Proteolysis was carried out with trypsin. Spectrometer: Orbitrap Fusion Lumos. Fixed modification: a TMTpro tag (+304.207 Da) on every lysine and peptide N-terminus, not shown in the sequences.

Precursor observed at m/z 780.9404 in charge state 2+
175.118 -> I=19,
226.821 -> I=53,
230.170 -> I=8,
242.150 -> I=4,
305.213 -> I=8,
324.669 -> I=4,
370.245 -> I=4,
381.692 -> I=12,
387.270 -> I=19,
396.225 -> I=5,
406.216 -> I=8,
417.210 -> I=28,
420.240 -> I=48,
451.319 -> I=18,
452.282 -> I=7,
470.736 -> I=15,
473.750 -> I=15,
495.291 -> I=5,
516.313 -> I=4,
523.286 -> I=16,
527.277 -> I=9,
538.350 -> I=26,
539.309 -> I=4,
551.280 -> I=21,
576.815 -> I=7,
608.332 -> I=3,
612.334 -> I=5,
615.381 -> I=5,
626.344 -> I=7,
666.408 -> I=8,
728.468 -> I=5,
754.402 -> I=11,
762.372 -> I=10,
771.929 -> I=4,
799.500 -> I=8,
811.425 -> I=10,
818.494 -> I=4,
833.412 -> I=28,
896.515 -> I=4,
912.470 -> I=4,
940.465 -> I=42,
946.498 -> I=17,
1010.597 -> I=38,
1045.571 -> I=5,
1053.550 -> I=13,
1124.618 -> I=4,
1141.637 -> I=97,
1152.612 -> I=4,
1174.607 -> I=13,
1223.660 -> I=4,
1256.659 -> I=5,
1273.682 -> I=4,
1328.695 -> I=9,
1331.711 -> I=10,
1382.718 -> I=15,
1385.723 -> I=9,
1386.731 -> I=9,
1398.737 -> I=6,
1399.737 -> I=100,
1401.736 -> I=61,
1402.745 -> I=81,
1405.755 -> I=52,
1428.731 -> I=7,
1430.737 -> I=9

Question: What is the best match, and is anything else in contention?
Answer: {"DMPNALVEVLR": 0.99}

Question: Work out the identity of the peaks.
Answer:
y1+	175.118
whole tag	305.213
y3-NH3+	370.245
y3+	387.270
internal PNAL	396.225
b1+	420.240
internal PNALV	495.291
y4+	516.313
a2+	523.286
b2+	551.280
y5+	615.381
y6+	728.468
b4+	762.372
prec-H2O++	771.929
y7+	799.500
b5+	833.412
y8-NH3+	896.515
b6+	946.498
y9+	1010.597
b7+	1045.571
y10-NH3+	1124.618
y10+	1141.637
b8+	1174.607
b9-NH3+	1256.659
b9+	1273.682
Likely interfering peptide: FSSQGEIVAALQEQGFDNINQSK, charge 4, m/z 780.41; its peaks: y1+ 451.319, y2+ 538.350, b3+ 626.344, y3+ 666.408, b4+ 754.402, b5+ 811.425, b6+ 940.465, b7+ 1053.550, b8+ 1152.612, b9+ 1223.660